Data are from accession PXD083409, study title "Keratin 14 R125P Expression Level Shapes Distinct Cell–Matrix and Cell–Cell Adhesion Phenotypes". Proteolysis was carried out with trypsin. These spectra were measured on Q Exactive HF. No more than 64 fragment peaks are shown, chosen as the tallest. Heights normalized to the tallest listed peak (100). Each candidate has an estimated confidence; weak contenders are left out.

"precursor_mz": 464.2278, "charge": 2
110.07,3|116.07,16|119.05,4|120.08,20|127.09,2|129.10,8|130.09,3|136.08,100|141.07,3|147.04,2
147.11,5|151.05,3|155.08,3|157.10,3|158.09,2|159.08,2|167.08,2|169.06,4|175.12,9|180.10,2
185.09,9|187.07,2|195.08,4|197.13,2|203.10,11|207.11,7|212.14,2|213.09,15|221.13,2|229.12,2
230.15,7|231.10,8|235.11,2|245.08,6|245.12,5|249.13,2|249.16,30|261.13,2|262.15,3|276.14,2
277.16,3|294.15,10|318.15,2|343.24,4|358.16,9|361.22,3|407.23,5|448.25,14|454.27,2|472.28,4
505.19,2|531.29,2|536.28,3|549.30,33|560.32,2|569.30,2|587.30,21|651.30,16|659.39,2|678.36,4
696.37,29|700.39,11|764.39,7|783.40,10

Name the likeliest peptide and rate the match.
{"YLDELM(ox)K": 0.99}

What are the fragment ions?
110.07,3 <?>|116.07,16 <?>|119.05,4 <?>|120.08,20 <?>|127.09,2 <?>|129.10,8 <y1-18>|130.09,3 <y1-17>|136.08,100 <imm(Y)>|141.07,3 <?>|147.04,2 <?>
147.11,5 <y1>|151.05,3 <?>|155.08,3 <?>|157.10,3 <?>|158.09,2 <?>|159.08,2 <?>|167.08,2 <?>|169.06,4 <?>|175.12,9 <?>|180.10,2 <?>
185.09,9 <?>|187.07,2 <?>|195.08,4 <?>|197.13,2 <?>|203.10,11 <?>|207.11,7 <?>|212.14,2 <?>|213.09,15 <?>|221.13,2 <?>|229.12,2 <?>
230.15,7 <y2-64>|231.10,8 <?>|235.11,2 <?>|245.08,6 <?>|245.12,5 <?>|249.13,2 <?>|249.16,30 <a2>|261.13,2 <?>|262.15,3 <?>|276.14,2 <y2-18>
277.16,3 <b2>|294.15,10 <y2>|318.15,2 <?>|343.24,4 <y3-64>|358.16,9 <LDE internal>|361.22,3 <?>|407.23,5 <y3>|448.25,14 <?>|454.27,2 <?>|472.28,4 <y4-64>
505.19,2 <?>|531.29,2 <?>|536.28,3 <y4>|549.30,33 <?>|560.32,2 <?>|569.30,2 <?>|587.30,21 <y5-64>|651.30,16 <y5>|659.39,2 <?>|678.36,4 <?>
696.37,29 <?>|700.39,11 <y6-64>|764.39,7 <y6>|783.40,10 <?>

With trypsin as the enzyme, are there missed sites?
None.

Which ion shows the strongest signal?
m/z: 136.08 | Ion: imm(Y) | Description: the immonium ion of tyrosine

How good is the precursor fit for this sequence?
m/z (calc) = 464.2282; error = -0.9 ppm.